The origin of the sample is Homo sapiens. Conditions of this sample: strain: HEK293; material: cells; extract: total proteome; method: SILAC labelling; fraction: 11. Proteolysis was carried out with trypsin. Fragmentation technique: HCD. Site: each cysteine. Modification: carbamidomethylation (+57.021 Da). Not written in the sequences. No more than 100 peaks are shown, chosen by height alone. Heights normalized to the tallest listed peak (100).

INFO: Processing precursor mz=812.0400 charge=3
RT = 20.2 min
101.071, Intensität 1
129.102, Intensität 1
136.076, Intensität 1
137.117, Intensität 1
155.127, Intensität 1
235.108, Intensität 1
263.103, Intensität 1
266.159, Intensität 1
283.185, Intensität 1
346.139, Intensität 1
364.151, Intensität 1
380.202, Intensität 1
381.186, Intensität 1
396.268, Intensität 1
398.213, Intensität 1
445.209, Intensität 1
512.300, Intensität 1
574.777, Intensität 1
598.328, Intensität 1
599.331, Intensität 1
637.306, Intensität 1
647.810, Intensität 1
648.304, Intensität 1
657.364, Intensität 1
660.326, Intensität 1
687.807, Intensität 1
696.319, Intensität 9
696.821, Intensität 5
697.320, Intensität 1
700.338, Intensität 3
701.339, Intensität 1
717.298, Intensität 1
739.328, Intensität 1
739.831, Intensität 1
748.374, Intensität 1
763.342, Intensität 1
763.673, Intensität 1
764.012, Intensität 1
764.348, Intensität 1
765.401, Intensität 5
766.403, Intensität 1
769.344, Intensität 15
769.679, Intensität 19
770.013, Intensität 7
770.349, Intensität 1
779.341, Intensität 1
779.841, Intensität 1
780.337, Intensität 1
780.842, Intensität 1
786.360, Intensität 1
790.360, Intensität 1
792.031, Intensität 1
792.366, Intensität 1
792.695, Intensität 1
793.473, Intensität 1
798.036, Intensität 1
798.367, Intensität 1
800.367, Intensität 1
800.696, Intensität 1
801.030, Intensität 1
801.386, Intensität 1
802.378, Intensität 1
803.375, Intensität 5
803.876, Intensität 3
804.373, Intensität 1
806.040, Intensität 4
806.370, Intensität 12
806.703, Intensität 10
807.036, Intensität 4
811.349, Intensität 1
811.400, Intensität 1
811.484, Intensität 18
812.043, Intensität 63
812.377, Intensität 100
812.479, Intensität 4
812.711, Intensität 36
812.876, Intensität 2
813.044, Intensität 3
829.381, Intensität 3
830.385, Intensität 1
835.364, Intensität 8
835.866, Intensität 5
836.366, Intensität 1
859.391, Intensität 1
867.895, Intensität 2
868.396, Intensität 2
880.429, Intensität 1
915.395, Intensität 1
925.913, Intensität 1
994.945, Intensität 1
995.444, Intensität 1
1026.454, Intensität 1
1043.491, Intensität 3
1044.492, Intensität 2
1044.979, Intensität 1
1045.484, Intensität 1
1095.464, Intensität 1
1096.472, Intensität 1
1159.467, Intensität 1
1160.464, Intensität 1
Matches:
1. SGGQVRDEYRQDYDAGRGGYGK [firm, 99%]
Mods: none
Precursor mass error: -3.1 ppm
Protein match: Nuclear cap-binding protein subunit 2 (NCBP2, P52298)
Location: 130-151
Species: Homo sapiens
Measured neutral mass: 2433.098 Da
Order not fixed by the main ion series: S1-D7, Y9-R10, Q11-D12, A15-K22
Marked peaks:
- y8, 765.401
- y9, 880.429
- y10, 1043.491
- y14^2+, 803.375
- y15^2+, 867.895
- b7, 700.338
- b8, 829.381
- b10^2+, 574.777
- b12^2+, 696.319
- b14^2+, 835.364
- y1-H2O, 129.102
- y8-NH3, 748.374
- y15-NH3^2+, 859.391
- y17-NH3^2+, 994.945
- b12-NH3^2+, 687.807
- b13-NH3^2+, 769.344
- a8, 801.386
- prec-H2O^3+, 806.040
- prec-NH3^3+, 806.370
- prec^3+, 812.043
- immonium Q, 101.071
- immonium Y, 136.076
- b12^2+ 13C, 696.821
- b12^2+ 13C2, 697.320
- b7 13C, 701.339
- y8 13C, 766.403
- y14^2+ 13C, 803.876
- y14^2+ 13C2, 804.373
- prec-NH3^3+ 13C, 806.703
- prec-NH3^3+ 13C2, 807.036
- prec^3+ 13C, 812.377
- prec^3+ 13C2, 812.711
- prec^3+ 13C3, 813.044
- b8 13C, 830.385
- b14^2+ 13C, 835.866
- b14^2+ 13C2, 836.366
- y15^2+ 13C, 868.396
- y17-NH3^2+ 13C, 995.444
- y10 13C, 1044.492